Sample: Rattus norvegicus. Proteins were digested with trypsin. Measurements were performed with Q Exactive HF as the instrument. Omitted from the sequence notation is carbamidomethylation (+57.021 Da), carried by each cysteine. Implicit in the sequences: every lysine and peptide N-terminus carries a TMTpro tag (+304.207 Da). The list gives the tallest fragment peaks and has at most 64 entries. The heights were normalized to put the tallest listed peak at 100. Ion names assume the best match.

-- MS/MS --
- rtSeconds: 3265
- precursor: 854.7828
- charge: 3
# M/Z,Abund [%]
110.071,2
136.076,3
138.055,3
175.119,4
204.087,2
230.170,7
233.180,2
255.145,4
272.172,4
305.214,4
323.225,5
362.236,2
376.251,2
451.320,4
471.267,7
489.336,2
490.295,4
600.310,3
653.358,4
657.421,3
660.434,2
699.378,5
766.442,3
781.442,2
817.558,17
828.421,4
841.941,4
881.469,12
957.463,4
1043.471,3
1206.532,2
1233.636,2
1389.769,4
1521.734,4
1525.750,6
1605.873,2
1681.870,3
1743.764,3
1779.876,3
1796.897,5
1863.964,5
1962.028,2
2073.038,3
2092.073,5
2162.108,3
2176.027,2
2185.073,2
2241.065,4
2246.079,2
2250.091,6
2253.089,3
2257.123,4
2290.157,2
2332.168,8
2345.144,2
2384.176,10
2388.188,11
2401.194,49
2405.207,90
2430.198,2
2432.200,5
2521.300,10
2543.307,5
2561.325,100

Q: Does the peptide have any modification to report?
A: No modifications to list.

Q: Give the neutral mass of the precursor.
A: Neutral mass: 2561.327 Da; formula: (m/z − 1.00728) × 3.

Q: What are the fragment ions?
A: [(136.076, "Imm-Y"), (175.119, "y1"), (255.145, "y2-NH3"), (272.172, "y2"), (305.214, "intact tag"), (362.236, "b1"), (471.267, "y4"), (490.295, "b2"), (600.310, "y5"), (653.358, "b3"), (699.378, "y6"), (766.442, "b4"), (828.421, "y7"), (881.469, "b5"), (957.463, "y8"), (1389.769, "y9"), (1605.873, "b8"), (1681.870, "y11"), (1779.876, "y12-NH3"), (1796.897, "y12"), (1863.964, "b10"), (2073.038, "y14"), (2092.073, "b12")]

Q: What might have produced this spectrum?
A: GQYLDYEKEEVEAQPR
P(correct): 99%